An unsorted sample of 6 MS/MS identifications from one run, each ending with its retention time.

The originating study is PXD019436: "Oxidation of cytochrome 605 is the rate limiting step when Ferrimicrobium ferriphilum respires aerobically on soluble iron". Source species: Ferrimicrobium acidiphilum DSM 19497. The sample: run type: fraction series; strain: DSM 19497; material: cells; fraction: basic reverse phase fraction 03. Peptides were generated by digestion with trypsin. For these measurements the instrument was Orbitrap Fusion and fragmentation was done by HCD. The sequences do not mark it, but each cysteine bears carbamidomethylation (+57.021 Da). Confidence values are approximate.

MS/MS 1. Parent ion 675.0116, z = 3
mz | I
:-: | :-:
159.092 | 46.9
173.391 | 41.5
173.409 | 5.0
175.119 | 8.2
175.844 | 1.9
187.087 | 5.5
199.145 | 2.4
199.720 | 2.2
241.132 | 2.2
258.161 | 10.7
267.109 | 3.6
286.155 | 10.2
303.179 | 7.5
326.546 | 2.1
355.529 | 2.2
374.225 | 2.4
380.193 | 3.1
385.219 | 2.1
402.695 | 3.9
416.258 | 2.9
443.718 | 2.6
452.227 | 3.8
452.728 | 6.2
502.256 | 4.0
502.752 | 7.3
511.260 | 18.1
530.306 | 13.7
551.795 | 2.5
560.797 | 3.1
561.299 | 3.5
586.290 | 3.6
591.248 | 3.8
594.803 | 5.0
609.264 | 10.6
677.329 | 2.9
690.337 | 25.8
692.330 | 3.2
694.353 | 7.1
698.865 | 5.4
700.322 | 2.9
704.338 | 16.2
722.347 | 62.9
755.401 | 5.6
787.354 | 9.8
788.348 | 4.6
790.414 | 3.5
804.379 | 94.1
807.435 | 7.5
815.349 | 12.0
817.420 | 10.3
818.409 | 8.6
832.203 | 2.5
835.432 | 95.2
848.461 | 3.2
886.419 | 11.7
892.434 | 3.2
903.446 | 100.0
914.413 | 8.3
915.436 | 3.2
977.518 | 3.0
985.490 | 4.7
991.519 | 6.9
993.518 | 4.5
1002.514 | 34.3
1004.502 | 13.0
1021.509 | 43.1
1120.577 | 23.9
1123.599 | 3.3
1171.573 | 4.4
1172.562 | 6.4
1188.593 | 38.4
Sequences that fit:
1) EHLDNLIWVVNCNLQR (confidence 99%)
Labelled peaks: y1 175.119, y2 303.179, y3 416.258, y4 530.306, y5 690.337, y6 804.379, y6^2 402.695, y7 903.446, y7^2 452.227, y8 1002.514, y9 1188.593, y9^2 594.803, b2 267.109, b3 380.193, b5 609.264, b6 722.347, b7 835.432, b8 1021.509, b8^2 511.260, b9 1120.577, b9^2 560.797, y2-17 286.155, y6-17 787.354, y7-17 886.419, y7-17^2 443.718, y8-17 985.490, y9-17 1171.573, y9-17^2 586.290, b5-18 591.248, b6-18 704.338, b7-18 817.420, b7-17 818.409, b8-18^2 502.256, b8-17^2 502.752, a6 694.353, a7 807.435, a8 993.518, internal-VV 199.145, Imm-W 159.092, b9^2 iso1 561.299
RT: 41.4 min

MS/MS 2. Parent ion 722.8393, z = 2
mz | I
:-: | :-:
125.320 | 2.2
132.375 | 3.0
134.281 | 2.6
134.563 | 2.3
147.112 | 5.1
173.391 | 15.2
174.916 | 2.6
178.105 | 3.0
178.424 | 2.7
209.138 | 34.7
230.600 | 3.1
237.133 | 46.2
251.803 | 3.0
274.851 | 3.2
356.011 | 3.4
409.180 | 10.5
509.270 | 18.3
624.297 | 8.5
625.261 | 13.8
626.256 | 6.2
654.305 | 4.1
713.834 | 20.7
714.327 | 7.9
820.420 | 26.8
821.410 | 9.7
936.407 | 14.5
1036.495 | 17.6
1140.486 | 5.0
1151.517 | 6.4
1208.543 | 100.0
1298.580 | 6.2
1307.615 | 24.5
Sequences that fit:
1) HVGDSEPVDGFSAK (confidence 99%)
Labelled peaks: y1 147.112, y5 509.270, y6 624.297, y8 820.420, y10 1036.495, y11 1151.517, y12 1208.543, y13 1307.615, y13^2 654.305, b2 237.133, b4 409.180, b6 625.261, b9 936.407, b11 1140.486, b13 1298.580, a2 209.138, prec-18^2 713.834, prec-17^2 714.327
RT: 24.4 min

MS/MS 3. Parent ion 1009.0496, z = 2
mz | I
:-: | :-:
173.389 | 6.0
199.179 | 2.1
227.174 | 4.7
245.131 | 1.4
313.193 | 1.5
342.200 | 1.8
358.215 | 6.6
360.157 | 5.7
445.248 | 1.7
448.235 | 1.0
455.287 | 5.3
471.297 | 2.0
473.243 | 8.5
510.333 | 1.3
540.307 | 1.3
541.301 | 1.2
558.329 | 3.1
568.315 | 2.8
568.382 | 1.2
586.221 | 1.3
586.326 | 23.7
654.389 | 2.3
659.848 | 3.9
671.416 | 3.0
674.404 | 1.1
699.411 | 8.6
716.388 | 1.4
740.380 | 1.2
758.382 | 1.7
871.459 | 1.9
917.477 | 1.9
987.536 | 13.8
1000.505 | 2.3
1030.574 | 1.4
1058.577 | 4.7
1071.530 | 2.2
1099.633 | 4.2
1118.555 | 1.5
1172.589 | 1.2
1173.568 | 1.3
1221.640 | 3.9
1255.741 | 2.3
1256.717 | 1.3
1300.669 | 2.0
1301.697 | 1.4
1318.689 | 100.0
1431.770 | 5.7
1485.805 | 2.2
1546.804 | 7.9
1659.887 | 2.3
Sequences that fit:
1) ILMLDIPYAPSELIEATK (confidence 99%)
Labelled peaks: y4 448.235, y6 674.404, y9 987.536, y10 1058.577, y11 1221.640, y12 1318.689, y12^2 659.848, y13 1431.770, y13^2 716.388, y14 1546.804, y15 1659.887, b2 227.174, b3 358.215, b4 471.297, b5 586.326, b6 699.411, b9 1030.574, y12-18 1300.669, b5-18 568.315, a2 199.179, a5 558.329, a6 671.416, internal-LM 245.131, internal-LDI 342.200, internal-MLD 360.157, internal-IPYA 445.248, internal-LMLD 473.243, internal-PSELI 540.307
RT: 49.2 min

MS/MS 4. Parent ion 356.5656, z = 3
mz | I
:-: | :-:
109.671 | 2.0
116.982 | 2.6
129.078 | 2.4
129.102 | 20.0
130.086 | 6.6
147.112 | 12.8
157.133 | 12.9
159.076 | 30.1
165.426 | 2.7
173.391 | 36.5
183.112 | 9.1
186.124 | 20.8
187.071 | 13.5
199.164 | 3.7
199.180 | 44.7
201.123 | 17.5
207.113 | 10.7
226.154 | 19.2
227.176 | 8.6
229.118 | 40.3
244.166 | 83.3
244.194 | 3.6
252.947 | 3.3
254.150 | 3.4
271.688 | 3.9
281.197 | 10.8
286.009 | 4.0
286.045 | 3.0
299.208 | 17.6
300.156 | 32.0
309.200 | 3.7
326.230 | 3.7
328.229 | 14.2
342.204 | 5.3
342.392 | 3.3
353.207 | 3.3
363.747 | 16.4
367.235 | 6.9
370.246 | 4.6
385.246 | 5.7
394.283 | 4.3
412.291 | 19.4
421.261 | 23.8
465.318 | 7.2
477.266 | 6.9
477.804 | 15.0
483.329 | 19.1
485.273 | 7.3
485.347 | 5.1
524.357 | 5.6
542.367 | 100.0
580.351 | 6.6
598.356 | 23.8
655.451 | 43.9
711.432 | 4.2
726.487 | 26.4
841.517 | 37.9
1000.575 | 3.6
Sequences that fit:
1) LLDAIGKLPK (confidence 99%)
Labelled peaks: y1 147.112, y2 244.166, y4 485.347, y5 542.367, y5^2 271.688, y6 655.451, y6^2 328.229, y7 726.487, y7^2 363.747, y8 841.517, y8^2 421.261, y9^2 477.804, b2 227.176, b3 342.204, y1-18 129.102, y1-17 130.086, y2-18 226.154, a2 199.180, internal-DA-28 159.076, internal-GK 186.124, internal-DA 187.071, internal-LD-28 201.123, internal-LD 229.118, internal-IGK 299.208, internal-LDA 300.156, internal-AIGK 370.246, internal-IGKL 412.291
RT: 31.8 min

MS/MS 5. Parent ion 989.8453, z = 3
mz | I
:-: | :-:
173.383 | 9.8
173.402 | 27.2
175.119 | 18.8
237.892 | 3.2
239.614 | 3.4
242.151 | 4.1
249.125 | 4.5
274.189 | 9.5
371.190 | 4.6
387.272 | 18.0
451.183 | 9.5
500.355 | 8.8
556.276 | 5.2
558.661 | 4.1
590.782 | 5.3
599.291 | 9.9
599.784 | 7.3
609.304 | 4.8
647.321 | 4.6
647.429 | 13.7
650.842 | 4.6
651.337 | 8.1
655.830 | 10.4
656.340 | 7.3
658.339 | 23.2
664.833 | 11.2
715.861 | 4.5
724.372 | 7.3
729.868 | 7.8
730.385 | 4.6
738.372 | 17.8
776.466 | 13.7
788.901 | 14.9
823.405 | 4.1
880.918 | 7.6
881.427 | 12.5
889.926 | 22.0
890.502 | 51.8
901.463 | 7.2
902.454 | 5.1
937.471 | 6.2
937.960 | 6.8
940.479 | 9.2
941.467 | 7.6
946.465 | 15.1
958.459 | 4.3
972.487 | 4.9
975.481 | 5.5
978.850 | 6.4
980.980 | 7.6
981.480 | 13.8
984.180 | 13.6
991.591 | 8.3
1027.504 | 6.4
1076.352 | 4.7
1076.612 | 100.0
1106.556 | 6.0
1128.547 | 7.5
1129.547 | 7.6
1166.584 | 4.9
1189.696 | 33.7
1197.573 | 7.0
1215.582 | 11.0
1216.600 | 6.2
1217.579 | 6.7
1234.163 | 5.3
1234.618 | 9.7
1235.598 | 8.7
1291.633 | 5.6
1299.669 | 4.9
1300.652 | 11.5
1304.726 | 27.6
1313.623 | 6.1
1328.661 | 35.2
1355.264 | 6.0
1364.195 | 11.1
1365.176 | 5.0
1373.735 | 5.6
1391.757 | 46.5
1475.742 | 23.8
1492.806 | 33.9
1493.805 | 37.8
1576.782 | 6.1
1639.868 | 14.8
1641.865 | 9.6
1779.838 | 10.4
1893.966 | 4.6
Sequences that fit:
1) LQEMRPGQSTSLFTSDLSVNEFLLVR (confidence 99%)
Labelled peaks: y1 175.119, y2 274.189, y3 387.272, y4 500.355, y5 647.429, y6 776.466, y7 890.502, y9 1076.612, y10 1189.696, y11 1304.726, y12 1391.757, y13 1492.806, y14 1639.868, b2 242.151, b3 371.190, b5 658.339, b8 940.479, b9 1027.504, b10 1128.547, b11 1215.582, b12 1328.661, b12^2 664.833, b13 1475.742, b13^2 738.372, b14 1576.782, b14^2 788.901, b16^2 889.926, b17^2 946.465, y12-18 1373.735, b11-18 1197.573, b11-18^2 599.291, b11-17^2 599.784, b12-18^2 655.830, b13-17^2 729.868, b15-18^2 823.405, b16-18^2 880.918, b17-18^2 937.471, b17-17^2 937.960, b18-18^2 980.980, b18-17^2 981.480, prec-17^3 984.180, internal-FT 249.125, internal-FTSD 451.183, b16-18^2 iso1 881.427, b10 iso1 1129.547, y13 iso1 1493.805
RT: 45.3 min

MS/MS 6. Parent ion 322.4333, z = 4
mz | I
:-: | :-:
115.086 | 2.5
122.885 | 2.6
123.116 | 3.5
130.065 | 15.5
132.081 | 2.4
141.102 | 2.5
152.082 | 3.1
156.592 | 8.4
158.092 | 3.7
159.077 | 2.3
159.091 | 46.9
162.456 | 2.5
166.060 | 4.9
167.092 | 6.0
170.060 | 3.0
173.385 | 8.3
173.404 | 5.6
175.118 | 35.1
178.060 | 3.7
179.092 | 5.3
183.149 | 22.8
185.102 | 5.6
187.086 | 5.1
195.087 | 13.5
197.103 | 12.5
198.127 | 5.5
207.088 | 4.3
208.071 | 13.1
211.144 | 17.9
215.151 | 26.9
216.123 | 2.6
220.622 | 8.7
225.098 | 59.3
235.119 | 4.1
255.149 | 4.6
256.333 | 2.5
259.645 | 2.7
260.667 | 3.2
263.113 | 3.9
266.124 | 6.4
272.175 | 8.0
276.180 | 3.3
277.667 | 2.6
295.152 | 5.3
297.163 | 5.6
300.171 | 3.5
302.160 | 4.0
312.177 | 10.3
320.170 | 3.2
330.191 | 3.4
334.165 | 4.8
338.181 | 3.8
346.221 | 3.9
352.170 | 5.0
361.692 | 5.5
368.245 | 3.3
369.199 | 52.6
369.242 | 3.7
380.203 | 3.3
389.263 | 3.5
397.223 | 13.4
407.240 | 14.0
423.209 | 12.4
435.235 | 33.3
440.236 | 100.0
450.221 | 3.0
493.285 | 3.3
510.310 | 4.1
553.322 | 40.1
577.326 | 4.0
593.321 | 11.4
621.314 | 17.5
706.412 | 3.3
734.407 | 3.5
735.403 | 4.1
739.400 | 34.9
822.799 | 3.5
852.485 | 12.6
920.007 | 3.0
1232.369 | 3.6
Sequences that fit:
1) LSHPLWLAGHR (confidence 99%)
Labelled peaks: y1 175.118, y2 312.177, y2^2 156.592, y3 369.199, y3^2 185.102, y4 440.236, y4^2 220.622, y5 553.322, y6 739.400, y7 852.485, b3 338.181, b4 435.235, y1-17 158.092, y2-17 295.152, y3-17 352.170, y4-17 423.209, y6-17^2 361.692, b3-18 320.170, a4 407.240, internal-GH-28 167.092, internal-PL-28 183.149, internal-GH 195.087, internal-SH-28 197.103, internal-SH-18 207.088, internal-PL 211.144, internal-SH 225.098, internal-HP 235.119, internal-AGH 266.124, internal-LW-28 272.175, internal-LW 300.171, internal-PLW 397.223, internal-PLWL 510.310, Imm-W 159.091
RT: 29.0 min